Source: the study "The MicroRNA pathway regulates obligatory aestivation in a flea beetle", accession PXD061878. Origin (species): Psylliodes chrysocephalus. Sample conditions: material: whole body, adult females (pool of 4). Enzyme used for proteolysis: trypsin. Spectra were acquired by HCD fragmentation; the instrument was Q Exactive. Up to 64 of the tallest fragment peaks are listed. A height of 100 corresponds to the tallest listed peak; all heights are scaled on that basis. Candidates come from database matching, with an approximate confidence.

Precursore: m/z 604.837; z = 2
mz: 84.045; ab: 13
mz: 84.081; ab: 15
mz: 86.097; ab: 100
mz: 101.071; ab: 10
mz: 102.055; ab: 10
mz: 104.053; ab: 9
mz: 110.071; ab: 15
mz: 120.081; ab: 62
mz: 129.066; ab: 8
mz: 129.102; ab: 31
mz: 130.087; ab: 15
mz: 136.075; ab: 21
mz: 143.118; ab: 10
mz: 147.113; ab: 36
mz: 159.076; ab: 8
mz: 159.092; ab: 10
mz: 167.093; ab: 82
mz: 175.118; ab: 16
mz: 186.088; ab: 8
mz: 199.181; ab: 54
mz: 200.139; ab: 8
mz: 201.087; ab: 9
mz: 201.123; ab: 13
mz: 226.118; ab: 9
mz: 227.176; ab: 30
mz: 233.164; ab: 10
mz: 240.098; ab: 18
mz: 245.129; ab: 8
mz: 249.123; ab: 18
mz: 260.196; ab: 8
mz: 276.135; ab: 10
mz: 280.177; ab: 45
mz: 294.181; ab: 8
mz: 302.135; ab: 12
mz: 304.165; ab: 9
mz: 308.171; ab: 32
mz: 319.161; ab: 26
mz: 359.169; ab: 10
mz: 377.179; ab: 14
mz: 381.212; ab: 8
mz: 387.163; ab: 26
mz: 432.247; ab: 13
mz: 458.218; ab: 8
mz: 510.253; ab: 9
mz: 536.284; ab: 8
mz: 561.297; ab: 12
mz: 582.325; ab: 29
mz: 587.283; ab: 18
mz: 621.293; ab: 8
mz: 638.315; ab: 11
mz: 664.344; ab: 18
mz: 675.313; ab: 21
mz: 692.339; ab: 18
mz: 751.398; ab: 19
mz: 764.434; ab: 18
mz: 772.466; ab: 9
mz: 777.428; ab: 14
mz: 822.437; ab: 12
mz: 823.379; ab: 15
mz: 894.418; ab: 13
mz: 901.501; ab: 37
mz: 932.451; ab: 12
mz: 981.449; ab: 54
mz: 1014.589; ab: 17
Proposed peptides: {"[+57.0215]-HIEVQLLGDK": "toss-up", "H[+57.0215]IEVQLLGDK": "toss-up"}
Source protein: Pyruvate carboxylase (PSYICH_LOCUS11609, A0A9P0CYZ9)
Residues: 238-247
Taxon: Psylliodes chrysocephalus
Measured neutral mass: 1207.659 Da
Annotated peaks for the leading candidate:
- 84.045: immonium E-H2O
- 84.081: immonium K-NH3
- 86.097: immonium L/I
- 101.071: immonium Q
- 102.055: immonium E
- 110.071: immonium H
- 129.102: y1-H2O
- 130.087: y1-NH3
- 147.113: y1
- 167.093: a1
- 280.177: a2
- 302.135: y3-NH3
- 308.171: b2
- 319.161: y3
- 432.247: y4
- 536.284: b4
- 664.344: b5
- 772.466: y7
- 777.428: b6
- 901.501: y8
- 1014.589: y9